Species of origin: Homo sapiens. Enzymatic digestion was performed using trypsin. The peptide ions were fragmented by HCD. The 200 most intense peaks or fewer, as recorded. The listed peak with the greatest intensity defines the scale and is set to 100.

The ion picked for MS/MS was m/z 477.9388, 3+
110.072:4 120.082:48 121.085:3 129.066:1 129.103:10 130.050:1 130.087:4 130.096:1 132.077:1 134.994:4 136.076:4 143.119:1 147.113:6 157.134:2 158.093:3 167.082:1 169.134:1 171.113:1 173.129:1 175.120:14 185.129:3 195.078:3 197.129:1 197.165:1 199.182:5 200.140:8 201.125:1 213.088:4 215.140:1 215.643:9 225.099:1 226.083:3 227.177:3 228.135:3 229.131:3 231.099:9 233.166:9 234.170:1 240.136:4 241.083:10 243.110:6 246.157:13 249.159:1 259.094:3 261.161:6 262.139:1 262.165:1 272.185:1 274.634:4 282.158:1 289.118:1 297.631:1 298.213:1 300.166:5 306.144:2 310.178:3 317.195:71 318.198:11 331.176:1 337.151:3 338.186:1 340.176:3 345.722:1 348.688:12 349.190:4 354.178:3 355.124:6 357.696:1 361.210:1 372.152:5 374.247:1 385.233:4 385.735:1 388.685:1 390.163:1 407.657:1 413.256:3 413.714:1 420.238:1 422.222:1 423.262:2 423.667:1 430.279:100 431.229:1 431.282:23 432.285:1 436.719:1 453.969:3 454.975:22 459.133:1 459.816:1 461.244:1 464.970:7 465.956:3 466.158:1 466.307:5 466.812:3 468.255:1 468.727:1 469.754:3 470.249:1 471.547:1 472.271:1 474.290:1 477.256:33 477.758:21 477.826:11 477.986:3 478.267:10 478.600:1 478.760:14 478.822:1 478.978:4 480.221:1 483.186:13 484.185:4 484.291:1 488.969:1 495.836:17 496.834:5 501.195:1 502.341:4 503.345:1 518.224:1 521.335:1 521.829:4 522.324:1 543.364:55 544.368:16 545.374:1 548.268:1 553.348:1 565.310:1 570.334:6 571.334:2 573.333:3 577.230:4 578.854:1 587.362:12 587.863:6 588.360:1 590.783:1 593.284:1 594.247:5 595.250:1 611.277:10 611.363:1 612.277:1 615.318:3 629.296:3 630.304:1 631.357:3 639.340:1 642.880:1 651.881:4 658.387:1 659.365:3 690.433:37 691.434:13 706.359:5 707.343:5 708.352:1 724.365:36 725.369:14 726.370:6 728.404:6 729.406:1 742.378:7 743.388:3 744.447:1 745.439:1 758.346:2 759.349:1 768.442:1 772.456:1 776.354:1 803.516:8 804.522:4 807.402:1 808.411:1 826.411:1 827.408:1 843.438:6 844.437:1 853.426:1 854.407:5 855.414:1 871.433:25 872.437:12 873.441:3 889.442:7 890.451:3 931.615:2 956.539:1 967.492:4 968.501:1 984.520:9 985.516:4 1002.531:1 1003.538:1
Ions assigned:
  175.12 y1 +R
  246.16 y2 +A
  317.20 y3 +A
  430.28 y4 +L
  215.64 y4(2+)
  543.36 y5 +L
  272.19 y5(2+)
  690.43 y6 +F
  345.72 y6(2+)
  803.52 y7 +I
  931.62 y8 +K
  466.31 y8(2+)
  587.36 y10(2+) +NQ
  651.88 y11(2+) +E
  259.09 b2 +EE
  501.20 b4 +NQ
  629.30 b5 +K
  742.38 b6 +I
  889.44 b7 +F
  1002.53 b8 +L
  158.09 y1-NH3
  229.13 y2-NH3
  300.17 y3-NH3
  413.26 y4-NH3
  521.83 y9-NH3(2+)
  578.85 y10-NH3(2+)
  642.88 y11-H2O(2+)
  241.08 b2-H2O
  355.12 b3-H2O
  483.19 b4-H2O
  611.28 b5-H2O
  306.14 b5-H2O(2+)
  724.37 b6-H2O
  871.43 b7-H2O
  984.52 b8-H2O
  231.10 a2
  157.13 int. LA-CO
  185.13 int. LA
  199.18 int. LL-CO
  227.18 int. LL
  233.17 int. IF-CO
  243.11 int. NQ
  261.16 int. IF
  298.21 int. LLA
  372.15 int. ENQ
  374.25 int. IFL
  484.29 int. NQKI
  502.34 int. KIFL
  120.08 imm(F)
  121.09 imm(F) M+1
  234.17 int. IF-CO M+1
  262.17 int. IF M+1
  318.20 y3 M+1
  431.28 y4 M+1
  432.29 y4 M+2
  466.81 y8(2+) M+1
  484.19 b4-H2O M+1
  503.35 int. KIFL M+1
  544.37 y5 M+1
  545.37 y5 M+2
  587.86 y10(2+) M+1
  588.36 y10(2+) M+2
  612.28 b5-H2O M+1
  630.30 b5 M+1
  691.43 y6 M+1
  725.37 b6-H2O M+1
  726.37 b6-H2O M+2
  804.52 y7 M+1
  872.44 b7-H2O M+1
  873.44 b7-H2O M+2
  890.45 b7 M+1
  985.52 b8-H2O M+1
  1003.54 b8 M+1
Shortlist: {"EENQKIFLLAAR": "99%"}
Molecular formula: C64H106N18O19
Precursor error: +4.5 ppm
Intensity explained: 65%
Bonds covered: 10 of 11
Source protein: Tubby-related protein 3 (TULP3, O75386)
Taxon: Homo sapiens